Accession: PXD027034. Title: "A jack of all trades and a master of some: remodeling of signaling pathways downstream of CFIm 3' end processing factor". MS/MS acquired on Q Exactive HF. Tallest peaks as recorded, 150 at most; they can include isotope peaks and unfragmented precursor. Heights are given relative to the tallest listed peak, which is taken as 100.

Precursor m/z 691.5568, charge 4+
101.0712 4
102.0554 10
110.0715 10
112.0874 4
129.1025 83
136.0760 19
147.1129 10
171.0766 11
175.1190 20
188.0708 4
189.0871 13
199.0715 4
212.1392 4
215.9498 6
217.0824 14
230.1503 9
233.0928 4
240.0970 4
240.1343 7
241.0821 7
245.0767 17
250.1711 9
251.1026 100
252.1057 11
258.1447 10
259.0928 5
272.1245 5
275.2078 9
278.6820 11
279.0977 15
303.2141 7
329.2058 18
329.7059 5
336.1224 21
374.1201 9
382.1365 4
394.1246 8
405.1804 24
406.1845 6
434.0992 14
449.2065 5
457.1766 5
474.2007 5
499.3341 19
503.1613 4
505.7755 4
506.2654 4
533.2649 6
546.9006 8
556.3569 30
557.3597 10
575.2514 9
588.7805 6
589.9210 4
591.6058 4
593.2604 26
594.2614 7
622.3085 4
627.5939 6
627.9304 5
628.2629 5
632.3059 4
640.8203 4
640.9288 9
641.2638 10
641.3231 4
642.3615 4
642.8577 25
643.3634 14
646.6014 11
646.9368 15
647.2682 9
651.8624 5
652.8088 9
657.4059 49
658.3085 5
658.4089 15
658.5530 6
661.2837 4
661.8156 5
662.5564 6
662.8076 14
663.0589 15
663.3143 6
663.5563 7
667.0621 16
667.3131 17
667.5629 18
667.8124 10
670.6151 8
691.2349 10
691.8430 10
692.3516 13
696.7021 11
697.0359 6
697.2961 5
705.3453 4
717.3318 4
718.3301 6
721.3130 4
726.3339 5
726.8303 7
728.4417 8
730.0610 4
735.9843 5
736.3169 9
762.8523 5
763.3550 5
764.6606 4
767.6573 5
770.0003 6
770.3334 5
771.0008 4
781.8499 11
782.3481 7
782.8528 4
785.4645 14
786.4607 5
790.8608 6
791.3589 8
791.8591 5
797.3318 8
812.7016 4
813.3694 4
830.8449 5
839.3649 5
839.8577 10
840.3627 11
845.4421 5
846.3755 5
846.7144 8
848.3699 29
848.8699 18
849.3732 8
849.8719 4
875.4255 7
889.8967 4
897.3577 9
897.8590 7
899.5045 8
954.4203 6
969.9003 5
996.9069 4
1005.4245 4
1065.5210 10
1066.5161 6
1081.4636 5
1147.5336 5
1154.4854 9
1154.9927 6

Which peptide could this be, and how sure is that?
KTKFAS[Phospho]DDEHDEHDENGATGPVKR
Conf.: 85%
Other contenders: KT[Phospho]KFASDDEHDEHDENGATGPVKR 10%
The fragments leave the site open.

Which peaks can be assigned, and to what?
102.0554: imm. E
110.0715: imm. H
112.0874: imm. R-NH3
175.1190: y1
212.1392: b2-H2O
230.1503: b2
250.1711: y4²⁺
278.6820: y5²⁺
303.2141: y2
329.2058: y6²⁺
329.7059: y6²⁺ isotope
382.1365: internal-DEH
499.3341: y4
505.7755: y10-H2O²⁺
506.2654: y10-NH3²⁺
556.3569: y5
557.3597: y5 isotope
632.3059: y12-NH3²⁺
640.8203: y12²⁺
641.3231: y12²⁺ isotope
657.4059: y6
658.4089: y6 isotope
667.0621: precursor-H3PO4⁴⁺
667.3131: precursor-H3PO4⁴⁺ isotope
667.5629: precursor-H3PO4⁴⁺ 2nd isotope
667.8124: precursor-H3PO4⁴⁺ 3rd isotope
705.3453: y13²⁺
728.4417: y7
762.8523: y14²⁺
763.3550: y14²⁺ isotope
785.4645: y8
786.4607: y8 isotope
875.4255: b8-H3PO4
899.5045: y9

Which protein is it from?
Lupus La protein (SSB, P05455), residues 361 to 384.

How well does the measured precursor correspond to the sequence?
Theoretical m/z 691.5556; mass error +1.7 ppm.

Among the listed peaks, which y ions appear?
y1, y2, y4, y5, y6, y7, y8, y9, y12, y13 and y14.